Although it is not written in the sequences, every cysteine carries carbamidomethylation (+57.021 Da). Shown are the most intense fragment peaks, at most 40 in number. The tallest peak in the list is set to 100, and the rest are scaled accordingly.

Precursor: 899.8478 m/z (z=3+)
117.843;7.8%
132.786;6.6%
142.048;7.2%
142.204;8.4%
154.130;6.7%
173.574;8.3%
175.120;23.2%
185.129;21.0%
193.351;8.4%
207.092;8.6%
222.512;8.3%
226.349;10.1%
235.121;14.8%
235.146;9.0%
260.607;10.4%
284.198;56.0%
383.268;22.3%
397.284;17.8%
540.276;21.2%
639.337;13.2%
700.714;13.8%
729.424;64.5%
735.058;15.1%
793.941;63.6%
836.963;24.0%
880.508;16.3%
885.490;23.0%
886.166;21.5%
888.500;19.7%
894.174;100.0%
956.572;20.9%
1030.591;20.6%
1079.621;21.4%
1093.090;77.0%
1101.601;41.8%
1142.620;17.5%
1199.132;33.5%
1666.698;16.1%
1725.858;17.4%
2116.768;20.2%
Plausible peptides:
1) LAVLVPFRERFEELLVFVPHMR (prob. 0.99)
Elemental formula: C128H201N33O29S
Calculated monoisotopic mass: 2696.4989 Da
Intensity explained: 72%
Backbone bonds with an ion: 12 of 21
Source protein: Beta-1,4-galactosyltransferase 7 (B4GALT7, Q9UBV7)
Protein positions: 95-116
Observed mass: 2696.522 Da
Assigned peaks: 894.17 (parent-NH3 3+); 1093.09 (y17-NH3 2+); 729.42 (b12 2+); 793.94 (b13 2+); 284.20 (b3); 1101.60 (y17 2+); 1199.13 (y19-NH3 2+); 836.96 (y13 2+); 175.12 (y1); 885.49 (y7); 383.27 (internal AVLV); 1079.62 (b18 2+); 540.28 (y4); 185.13 (b2); 956.57 (b16 2+); 397.28 (b4); 1142.62 (y18-NH3 2+); 235.12 (internal PH); 639.34 (y5)

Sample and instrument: The sample originates from Homo sapiens. The digest was prepared with trypsin. Fragmentation by HCD.